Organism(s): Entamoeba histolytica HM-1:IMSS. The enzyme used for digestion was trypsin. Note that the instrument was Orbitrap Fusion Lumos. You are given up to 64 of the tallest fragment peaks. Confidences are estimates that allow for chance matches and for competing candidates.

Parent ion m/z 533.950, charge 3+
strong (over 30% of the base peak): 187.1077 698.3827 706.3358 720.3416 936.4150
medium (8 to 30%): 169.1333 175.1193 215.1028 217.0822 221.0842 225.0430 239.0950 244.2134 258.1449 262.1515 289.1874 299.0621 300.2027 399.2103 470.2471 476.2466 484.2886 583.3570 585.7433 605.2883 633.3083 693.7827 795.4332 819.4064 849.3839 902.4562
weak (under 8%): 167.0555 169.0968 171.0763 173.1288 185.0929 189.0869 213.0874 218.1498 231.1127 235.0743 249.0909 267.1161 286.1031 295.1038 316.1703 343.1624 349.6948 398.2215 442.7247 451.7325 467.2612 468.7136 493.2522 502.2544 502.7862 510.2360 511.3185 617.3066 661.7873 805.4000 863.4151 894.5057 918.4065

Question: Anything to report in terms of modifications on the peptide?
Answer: No modification to report.

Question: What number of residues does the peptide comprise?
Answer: A total of 14 residues.

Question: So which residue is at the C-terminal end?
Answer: K (lysine).

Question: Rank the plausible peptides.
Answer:
1) KVQQVDPVTESNQK	99%

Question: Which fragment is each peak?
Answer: y4 = 476.2466 | y5 = 605.2883 | y6 = 706.3358 | y7 = 805.4000 | y8 = 902.4562 | y8²⁺ = 451.7325 | b4 = 484.2886 | b5 = 583.3570 | b6 = 698.3827 | b6²⁺ = 349.6948 | b7 = 795.4332 | b7²⁺ = 398.2215 | b8 = 894.5057 | y2-NH3 = 258.1449 | y8-H2O²⁺ = 442.7247 | b4-NH3 = 467.2612 | QVD internal = 343.1624
Probable second peptide in the scan: DVTDSM(ox)SESYAHSR (3+, m/z 534.22): y1 = 175.1193 | b2 = 215.1028 | y2 = 262.1515 | y3 = 399.2103 | y4 = 470.2471 | y5 = 633.3083 | y6 = 720.3416 | y7 = 849.3839 | y8 = 936.4150